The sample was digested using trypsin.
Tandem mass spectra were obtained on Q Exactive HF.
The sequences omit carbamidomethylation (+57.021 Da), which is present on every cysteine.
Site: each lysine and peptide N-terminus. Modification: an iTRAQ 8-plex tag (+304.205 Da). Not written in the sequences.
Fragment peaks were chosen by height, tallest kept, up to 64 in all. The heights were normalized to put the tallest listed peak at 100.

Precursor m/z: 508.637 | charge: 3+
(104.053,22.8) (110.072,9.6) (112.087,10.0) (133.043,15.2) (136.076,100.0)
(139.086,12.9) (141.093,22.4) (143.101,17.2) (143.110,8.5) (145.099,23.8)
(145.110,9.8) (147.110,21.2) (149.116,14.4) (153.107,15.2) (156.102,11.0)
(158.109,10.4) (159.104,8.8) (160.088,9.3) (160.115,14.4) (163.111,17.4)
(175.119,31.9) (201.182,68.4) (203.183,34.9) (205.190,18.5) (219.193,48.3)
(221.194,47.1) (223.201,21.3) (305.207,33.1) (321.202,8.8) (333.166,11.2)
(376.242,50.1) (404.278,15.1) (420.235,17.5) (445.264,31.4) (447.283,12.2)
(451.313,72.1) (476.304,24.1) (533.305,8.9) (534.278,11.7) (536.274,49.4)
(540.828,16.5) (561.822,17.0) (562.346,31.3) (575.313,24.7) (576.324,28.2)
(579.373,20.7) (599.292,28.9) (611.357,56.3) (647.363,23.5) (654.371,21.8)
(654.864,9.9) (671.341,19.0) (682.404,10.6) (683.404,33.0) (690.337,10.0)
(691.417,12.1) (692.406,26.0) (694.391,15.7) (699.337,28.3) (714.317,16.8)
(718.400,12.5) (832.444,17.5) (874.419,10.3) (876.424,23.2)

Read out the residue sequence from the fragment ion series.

The precursor at m/z 508.637 with charge 3+ has a neutral mass of 1522.889 Da.

Take a proton (1.007) as the start and read the b series from the N-terminus:
b1 376.242: +375.235 = A with the terminal +304.21
b2 447.283: +71.041 = A
b3 576.324: +129.041 = E
b4 647.363: +71.039 = A
b5 718.400: +71.037 = A
b6 832.444: +114.044 = N
Between the last b ion and the whole peptide (MH+ - H2O): 673.44 = an unread stretch

Result: AAEAAN(673.44 Da), incomplete where a mass is shown.

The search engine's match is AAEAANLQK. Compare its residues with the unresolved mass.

673.44 Da is LQK[iTRAQ8plex], whose residues add up to 673.443.
Its calculated mass is 1522.893 Da, and the precursor gives 1522.889.

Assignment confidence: firm
Fragment assignments:
| m/z | ion |
|---|---|
| 451.313 | y1 |
| 376.242 | b1 |
| 562.346 | y2-NH3 |
| 576.324 | b3 |
| 647.363 | b4 |
| 579.373 | y2 |
| 832.444 | b6 |
| 718.400 | b5 |
| 447.283 | b2 |